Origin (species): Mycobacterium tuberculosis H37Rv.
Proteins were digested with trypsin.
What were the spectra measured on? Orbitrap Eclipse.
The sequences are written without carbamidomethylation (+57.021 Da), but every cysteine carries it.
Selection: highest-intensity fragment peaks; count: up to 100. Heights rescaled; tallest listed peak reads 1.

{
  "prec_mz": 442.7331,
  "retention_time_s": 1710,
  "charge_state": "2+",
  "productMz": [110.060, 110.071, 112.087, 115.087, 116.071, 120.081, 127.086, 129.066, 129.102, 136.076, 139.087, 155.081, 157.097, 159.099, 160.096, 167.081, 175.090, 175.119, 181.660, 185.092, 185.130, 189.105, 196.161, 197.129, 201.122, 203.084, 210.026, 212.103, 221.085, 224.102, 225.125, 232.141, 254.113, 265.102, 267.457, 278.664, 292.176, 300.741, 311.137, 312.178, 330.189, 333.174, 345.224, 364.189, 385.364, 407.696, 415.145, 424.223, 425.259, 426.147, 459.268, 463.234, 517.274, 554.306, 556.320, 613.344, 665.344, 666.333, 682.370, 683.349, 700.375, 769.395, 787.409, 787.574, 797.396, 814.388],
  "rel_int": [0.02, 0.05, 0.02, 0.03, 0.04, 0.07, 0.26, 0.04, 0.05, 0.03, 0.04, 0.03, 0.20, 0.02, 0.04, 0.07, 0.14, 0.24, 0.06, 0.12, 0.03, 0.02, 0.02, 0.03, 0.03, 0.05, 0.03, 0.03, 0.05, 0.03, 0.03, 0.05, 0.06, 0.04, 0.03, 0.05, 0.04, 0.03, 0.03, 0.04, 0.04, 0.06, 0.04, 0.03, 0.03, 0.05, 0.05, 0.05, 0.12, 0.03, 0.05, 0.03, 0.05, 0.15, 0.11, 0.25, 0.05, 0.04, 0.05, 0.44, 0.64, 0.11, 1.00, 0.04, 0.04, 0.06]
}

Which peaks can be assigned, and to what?
112.087 -> imm(R-NH3), 127.086 -> GP-CO internal, 155.081 -> GP internal, 157.097 -> a2, 167.081 -> b2-H2O, 175.119 -> y1, 185.092 -> b2, 212.103 -> PN internal, 232.141 -> y2, 254.113 -> b3-H2O, 278.664 -> y5++, 311.137 -> b4-H2O, 345.224 -> y3, 459.268 -> y4, 556.320 -> y5, 613.344 -> y6, 682.370 -> y7-H2O, 683.349 -> y7-NH3, 700.375 -> y7, 769.395 -> y8-H2O, 787.409 -> y8

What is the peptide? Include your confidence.
PSSGPNLGR (confidence 99%)

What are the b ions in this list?
b2.

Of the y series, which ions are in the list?
y1, y2, y3, y4, y5, y6, y7 and y8.